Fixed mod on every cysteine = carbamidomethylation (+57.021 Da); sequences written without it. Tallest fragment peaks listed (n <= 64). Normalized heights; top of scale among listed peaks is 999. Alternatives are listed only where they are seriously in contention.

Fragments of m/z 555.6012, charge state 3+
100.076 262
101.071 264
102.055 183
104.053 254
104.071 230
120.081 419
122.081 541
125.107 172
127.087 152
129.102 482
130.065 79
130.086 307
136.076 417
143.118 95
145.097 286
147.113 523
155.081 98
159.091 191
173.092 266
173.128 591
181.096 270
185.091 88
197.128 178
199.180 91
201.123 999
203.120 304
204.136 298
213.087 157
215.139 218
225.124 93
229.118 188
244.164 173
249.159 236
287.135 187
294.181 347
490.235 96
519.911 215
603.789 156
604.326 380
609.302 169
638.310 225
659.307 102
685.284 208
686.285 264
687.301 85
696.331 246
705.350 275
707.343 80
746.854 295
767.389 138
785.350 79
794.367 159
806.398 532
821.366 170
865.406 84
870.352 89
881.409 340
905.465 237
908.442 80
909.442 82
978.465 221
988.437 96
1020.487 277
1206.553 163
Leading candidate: ATTGQWDVTTERDGK
Match confidence: 99%
Formula: C69H109N21O27
Calculated monoisotopic mass: 1663.7802 Da
Precursor mass error: +1.0 ppm
Bond coverage: 9 of 14
Fragment matches:
mz,ion
147.113,y1
204.136,y2
705.350,y6
806.398,y7
905.465,y8
1020.487,y9
603.789,y10^2
696.331,y12^2
746.854,y13^2
173.092,b2
129.102,y1-H2O
130.086,y1-NH3
659.307,y11-NH3^2
155.081,b2-H2O
145.097,a2
287.135,int TGQ
101.071,imm(Q)
102.055,imm(E)
159.091,imm(W)

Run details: Organism(s): Homo sapiens. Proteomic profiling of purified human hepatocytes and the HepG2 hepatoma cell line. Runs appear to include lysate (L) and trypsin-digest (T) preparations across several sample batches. Recorded for this sample: method: Q Exactive, LC-MS/MS. Fragment ions were generated by HCD.